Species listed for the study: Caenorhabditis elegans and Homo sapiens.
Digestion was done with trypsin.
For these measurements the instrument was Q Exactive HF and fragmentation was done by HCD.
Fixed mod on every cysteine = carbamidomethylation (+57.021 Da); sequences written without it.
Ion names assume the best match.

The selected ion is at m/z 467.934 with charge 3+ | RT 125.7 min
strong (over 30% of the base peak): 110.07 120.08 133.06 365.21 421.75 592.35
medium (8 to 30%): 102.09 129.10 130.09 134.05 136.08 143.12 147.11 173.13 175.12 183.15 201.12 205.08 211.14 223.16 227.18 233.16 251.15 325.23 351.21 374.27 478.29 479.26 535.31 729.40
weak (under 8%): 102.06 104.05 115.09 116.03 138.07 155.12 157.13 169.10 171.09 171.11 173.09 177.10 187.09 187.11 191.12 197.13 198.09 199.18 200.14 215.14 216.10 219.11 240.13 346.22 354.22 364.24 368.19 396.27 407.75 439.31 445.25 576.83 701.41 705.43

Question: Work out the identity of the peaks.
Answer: 133.06 (y1); 251.15 (b2); 364.24 (b3); 479.26 (b4); 240.13 (b4++); 592.35 (b5); 729.40 (b6); 365.21 (b6++); 421.75 (b7++); 478.29 (b8++); 535.31 (b9++); 116.03 (y1-NH3); 346.22 (b3-H2O); 576.83 (b10-H2O++); 223.16 (a2); 701.41 (a6); 173.13 (internal TV-CO); 198.09 (internal NT-H2O); 199.18 (internal LI-CO); 201.12 (internal TV); 216.10 (internal NT); 227.18 (internal LI); 110.07 (H immonium)

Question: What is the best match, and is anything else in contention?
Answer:
1) HLIDLHIINTVN (99%)